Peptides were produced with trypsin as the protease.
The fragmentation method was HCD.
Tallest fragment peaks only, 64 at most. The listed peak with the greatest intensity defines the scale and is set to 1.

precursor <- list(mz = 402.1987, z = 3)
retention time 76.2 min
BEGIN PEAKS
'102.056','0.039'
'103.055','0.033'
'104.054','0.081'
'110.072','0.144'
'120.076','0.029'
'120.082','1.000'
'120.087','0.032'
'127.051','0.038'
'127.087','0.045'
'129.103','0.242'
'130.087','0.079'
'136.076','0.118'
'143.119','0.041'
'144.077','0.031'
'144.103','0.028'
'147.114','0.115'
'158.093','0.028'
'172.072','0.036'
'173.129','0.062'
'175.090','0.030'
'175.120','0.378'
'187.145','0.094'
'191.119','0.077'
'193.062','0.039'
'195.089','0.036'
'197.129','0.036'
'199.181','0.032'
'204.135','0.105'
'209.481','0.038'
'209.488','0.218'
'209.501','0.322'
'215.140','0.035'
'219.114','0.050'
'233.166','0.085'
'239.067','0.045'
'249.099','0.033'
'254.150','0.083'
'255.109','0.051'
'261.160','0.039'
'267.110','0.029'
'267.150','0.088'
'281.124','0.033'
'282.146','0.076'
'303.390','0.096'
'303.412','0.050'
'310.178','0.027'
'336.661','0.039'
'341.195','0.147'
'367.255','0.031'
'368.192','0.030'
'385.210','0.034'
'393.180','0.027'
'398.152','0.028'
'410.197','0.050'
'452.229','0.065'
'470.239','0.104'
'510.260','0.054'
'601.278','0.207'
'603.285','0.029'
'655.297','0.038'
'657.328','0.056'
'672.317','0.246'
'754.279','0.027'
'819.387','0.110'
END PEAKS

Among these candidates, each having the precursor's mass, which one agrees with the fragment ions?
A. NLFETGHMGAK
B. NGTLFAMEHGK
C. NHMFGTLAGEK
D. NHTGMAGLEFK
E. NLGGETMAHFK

B = NGTLFAMEHGK. In terms of matched b and y ions, the counts are 1 for A, 10 for B, 1 for C, 1 for D and 1 for E.

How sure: 99%
Fragment assignments:
ion	m/z
y1	147.11
y2	204.14
y3	341.20
y4	470.24
y5	601.28
y6	672.32
y6++	336.66
y7	819.39
y7++	410.20
b2	172.07
y1-H2O	129.10
y1-NH3	130.09
y4-H2O	452.23
b3-H2O	255.11
b4-H2O	368.19
a2	144.08
int TL-CO	187.15
int FA-CO	191.12
int HG	195.09
int TL-H2O	197.13
int TL	215.14
int FA	219.11
int LF-CO	233.17
int EH-H2O	249.10
int LF	261.16
int EH	267.11
int MEH	398.15
immonium E	102.06
immonium M	104.05
immonium H	110.07
immonium F	120.08